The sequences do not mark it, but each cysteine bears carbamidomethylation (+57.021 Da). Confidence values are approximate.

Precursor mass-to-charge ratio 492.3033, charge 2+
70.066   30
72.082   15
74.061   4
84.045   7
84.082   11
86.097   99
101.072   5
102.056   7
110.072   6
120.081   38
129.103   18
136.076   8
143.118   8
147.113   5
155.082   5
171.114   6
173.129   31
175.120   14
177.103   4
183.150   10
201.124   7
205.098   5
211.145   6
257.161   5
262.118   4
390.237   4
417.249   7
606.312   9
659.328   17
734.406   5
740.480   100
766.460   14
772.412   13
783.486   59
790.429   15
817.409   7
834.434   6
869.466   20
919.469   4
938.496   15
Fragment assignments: no ion series assigned
Best match: none found

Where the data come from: The sample under study is from Enterobacter cloacae. The sample: strain: ATCC 23355; material: cell lysate; extract: streptavidin enrichment of click-labelled proteins. The proteins underwent trypsin digestion. Run on Q Exactive Plus. These are deconvoluted peaks, so an ion of higher charge, the precursor included, can appear at its 1+ m/z.